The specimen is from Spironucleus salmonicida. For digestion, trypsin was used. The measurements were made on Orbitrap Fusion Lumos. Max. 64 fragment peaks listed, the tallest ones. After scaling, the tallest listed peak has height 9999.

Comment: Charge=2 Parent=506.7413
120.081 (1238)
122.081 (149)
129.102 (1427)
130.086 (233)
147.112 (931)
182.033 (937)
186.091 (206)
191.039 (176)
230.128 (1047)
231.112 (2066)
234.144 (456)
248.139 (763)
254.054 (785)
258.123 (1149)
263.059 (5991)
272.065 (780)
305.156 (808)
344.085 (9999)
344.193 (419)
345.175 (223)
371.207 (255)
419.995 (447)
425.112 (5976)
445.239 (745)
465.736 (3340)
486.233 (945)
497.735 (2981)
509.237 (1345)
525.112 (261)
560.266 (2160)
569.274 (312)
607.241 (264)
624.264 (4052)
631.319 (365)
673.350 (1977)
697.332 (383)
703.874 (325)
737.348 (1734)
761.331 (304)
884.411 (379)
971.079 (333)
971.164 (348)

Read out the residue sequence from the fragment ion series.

The precursor sits at m/z 506.7413 with charge 2+, so the neutral mass is 1011.468 Da.

The y series is read from the C-terminus and starts from water plus a proton (19.018):
y1 147.112: +128.094 = K
y2 234.144: +87.032 = S
y4 509.237: +275.093 = perhaps M(+15.99) + Q (order unknown)
y5 624.264: +115.027 = D
y6 737.348: +113.084 = L/I
y7 884.411: +147.063 = F
Last y ion to MH+: 128.06 = Q

So far the sequence reads QFLD[275.093]SK, with masses in place of the unread parts. I and L are not distinguished.

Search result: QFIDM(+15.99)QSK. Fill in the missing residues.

275.093 = M(+15.99)Q (calculated 275.094)
Whole peptide: calculated 1011.470 Da, measured 1011.468.

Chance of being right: 99%
Assignments:
- 624.26: y5+
- 497.74: p-H2O++
- 560.27: y5-CH4SO+
- 673.35: y6-CH4SO+
- 737.35: y6+
- 129.10: y1-H2O+
- 509.24: y4+
- 120.08: immonium F
- 258.12: b2-H2O+
- 486.23: b4-H2O+
- 147.11: y1+
- 248.14: a2+
- 445.24: y4-CH4SO+
- 234.14: y2+
- 344.19: y3-H2O+
- 884.41: y7+
- 761.33: b6-H2O+
- 607.24: y5-NH3+
- 371.21: b3-H2O+
- 130.09: y1-NH3+
- 345.18: y3-NH3+